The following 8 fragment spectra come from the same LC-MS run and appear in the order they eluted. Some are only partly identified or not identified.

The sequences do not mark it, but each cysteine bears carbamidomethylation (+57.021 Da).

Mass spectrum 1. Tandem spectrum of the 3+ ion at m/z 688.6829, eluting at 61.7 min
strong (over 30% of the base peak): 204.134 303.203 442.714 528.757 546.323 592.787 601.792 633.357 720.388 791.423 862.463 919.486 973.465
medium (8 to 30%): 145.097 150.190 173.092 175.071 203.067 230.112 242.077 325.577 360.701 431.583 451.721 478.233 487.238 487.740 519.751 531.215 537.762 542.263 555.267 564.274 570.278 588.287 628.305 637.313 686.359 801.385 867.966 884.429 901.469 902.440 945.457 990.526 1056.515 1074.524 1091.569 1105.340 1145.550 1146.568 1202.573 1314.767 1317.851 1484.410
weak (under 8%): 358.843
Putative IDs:
  NSGATRVN(+0.98)TATAGAASSGSVVGK (prob. 50%)
  N(+0.98)SGATRVNTATAGAASSGSVVGK (prob. 45%)
Ion assignments (first sequence): 145.097 -> int(AT-28), 173.092 -> int(AT), 175.071 -> int(SS), 204.134 -> y2, 230.112 -> int(GAT), 242.077 -> b3-17, 303.203 -> y3, 360.701 -> y8^2, 442.714 -> b9-18^2, 451.721 -> b9^2, 478.233 -> b10-18^2, 487.238 -> b10^2, 487.740 -> b10^2 13C, 528.757 -> b11-18^2, 537.762 -> b11^2, 546.323 -> y6, 564.274 -> b12-18^2, 592.787 -> b13-18^2, 601.792 -> b13^2, 628.305 -> b14-18^2, 633.357 -> y7, 637.313 -> b14^2, 686.359 -> b7, 720.388 -> y8, 791.423 -> y9, 801.385 -> b8, 862.463 -> y10, 867.966 -> y19^2, 884.429 -> b9-18, 901.469 -> y11-18, 902.440 -> b9, 919.486 -> y11, 973.465 -> b10, 990.526 -> y12, 1056.515 -> b11-18, 1074.524 -> b11, 1091.569 -> y13, 1145.550 -> b12, 1202.573 -> b13

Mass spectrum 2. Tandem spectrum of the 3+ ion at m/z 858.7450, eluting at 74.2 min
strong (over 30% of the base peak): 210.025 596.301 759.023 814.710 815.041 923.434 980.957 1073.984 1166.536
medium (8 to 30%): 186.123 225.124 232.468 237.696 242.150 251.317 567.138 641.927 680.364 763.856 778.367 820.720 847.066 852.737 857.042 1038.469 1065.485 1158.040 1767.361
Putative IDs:
  IQGKADDGYVGYDSVPYHRYNR picked at isotope +1 (prob. 90%)
Ion assignments: 186.123 -> int(GK), 225.124 -> b2-17, 242.150 -> b2, 596.301 -> y9^2, 759.023 -> y19^3, 763.856 -> y12^2, 820.720 -> y21^3, 852.737 -> p-17^3, 923.434 -> y15^2, 980.957 -> y16^2, 1038.469 -> y17^2, 1065.485 -> y18-17^2, 1073.984 -> y18^2, 1158.040 -> y20-17^2, 1166.536 -> y20^2

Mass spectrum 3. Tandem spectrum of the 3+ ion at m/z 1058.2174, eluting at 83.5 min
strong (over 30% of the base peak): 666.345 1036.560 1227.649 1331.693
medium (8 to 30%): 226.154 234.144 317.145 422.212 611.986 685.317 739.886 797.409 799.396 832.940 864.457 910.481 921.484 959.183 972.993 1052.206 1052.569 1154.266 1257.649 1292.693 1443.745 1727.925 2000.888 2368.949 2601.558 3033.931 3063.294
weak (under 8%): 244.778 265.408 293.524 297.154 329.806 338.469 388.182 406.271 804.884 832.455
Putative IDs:
  SSAAAEAAQTKVQSIPKQM(+15.99)PAPDVATVAATSK picked at isotope +2 (prob. 35%)
  SSAAAEAAQTKVQSIPKQ(+0.98)M(+15.99)PAPDVATVAATSK picked at isotope +1 (prob. 15%)
  SSAAAEAAQ(+0.98)TKVQSIPKQM(+15.99)PAPDVATVAATSK picked at isotope +1 (prob. 5%)
  SSAAAEAAQTKVQ(+0.98)SIPKQM(+15.99)PAPDVATVAATSK picked at isotope +1 (prob. 5%)
  something unlisted (prob. 40%)
Ion assignments (first sequence): 234.144 -> y2, 317.145 -> b4, 388.182 -> b5, 832.455 -> y17-64^2, 864.457 -> y17^2, 1227.649 -> y13, 1443.745 -> b15, 1727.925 -> y17

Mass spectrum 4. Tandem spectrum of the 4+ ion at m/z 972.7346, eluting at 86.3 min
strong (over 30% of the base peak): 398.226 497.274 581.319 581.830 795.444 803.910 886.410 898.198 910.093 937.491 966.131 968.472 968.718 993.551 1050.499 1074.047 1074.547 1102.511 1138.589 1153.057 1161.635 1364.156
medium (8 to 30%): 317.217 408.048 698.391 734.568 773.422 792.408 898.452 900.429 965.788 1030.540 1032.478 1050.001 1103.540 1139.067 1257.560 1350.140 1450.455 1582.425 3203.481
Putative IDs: no reliable match

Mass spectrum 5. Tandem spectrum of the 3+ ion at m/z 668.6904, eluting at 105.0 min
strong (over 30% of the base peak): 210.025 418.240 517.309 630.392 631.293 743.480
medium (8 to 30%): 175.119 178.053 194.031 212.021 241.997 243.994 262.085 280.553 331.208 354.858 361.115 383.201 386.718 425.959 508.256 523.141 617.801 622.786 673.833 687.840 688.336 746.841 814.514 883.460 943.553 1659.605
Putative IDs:
  N(+0.98)GKRETLTCEALLVSVGR (prob. 90%)
Ion assignments: 175.119 -> y1, 262.085 -> int(TC), 331.208 -> y3, 361.115 -> int(CEA), 418.240 -> y4, 517.309 -> y5, 622.786 -> b11-17^2, 630.392 -> y6, 631.293 -> b11^2, 687.840 -> b12^2, 688.336 -> b12^2 13C, 743.480 -> y7, 814.514 -> y8, 883.460 -> b8-18, 943.553 -> y9

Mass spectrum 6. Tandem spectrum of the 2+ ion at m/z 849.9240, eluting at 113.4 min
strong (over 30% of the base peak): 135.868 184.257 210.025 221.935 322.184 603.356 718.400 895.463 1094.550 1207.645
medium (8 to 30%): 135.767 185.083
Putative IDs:
  SQQM(+15.99)LAQYEPLAFR picked at isotope +1 (prob. 90%)
Ion assignments: 322.184 -> y2, 603.356 -> y5, 895.463 -> y7, 1094.550 -> y9, 1207.645 -> y10

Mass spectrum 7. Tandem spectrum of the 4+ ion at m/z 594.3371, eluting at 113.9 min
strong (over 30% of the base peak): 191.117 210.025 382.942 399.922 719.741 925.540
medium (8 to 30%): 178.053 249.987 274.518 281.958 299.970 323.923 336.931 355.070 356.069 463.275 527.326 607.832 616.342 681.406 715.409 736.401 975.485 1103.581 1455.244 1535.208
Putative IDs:
  AFN(+0.98)SNIRELFKKPLVQNNIK (prob. 30%)
  AFNSN(+0.98)IRELFKKPLVQNNIK (prob. 30%)
  something unlisted (prob. 40%)
Ion assignments (first sequence): 191.117 -> a2, 463.275 -> y8^2, 527.326 -> y9^2, 616.342 -> y5, 715.409 -> y6, 925.540 -> y8

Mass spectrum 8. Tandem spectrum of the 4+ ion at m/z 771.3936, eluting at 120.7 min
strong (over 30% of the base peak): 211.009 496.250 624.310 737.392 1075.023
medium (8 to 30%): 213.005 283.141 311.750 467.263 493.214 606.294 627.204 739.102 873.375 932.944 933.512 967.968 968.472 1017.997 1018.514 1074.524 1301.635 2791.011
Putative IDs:
  NGKPMDTELLSNPSHLEAVNPVLQGYTR picked at isotope +2 (prob. 35%)
  NGKPMDTELLSN(+0.98)PSHLEAVNPVLQGYTR picked at isotope +1 (prob. 15%)
  something unlisted (prob. 50%)
Ion assignments (first sequence): 283.141 -> b3-17, 467.263 -> y8^2, 496.250 -> y4, 606.294 -> y5-18, 624.310 -> y5, 737.392 -> y6, 873.375 -> b8, 933.512 -> y8, 967.968 -> b18^2, 968.472 -> b18^2 13C, 1074.524 -> b20^2, 1075.023 -> b20^2 13C

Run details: Organisms in this study: Leishmania tarentolae and Trypanosoma cruzi cruzi. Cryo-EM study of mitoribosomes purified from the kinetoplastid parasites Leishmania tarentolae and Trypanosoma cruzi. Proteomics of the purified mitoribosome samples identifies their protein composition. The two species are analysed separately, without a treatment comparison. Protease: trypsin. Source instrument: Q Exactive.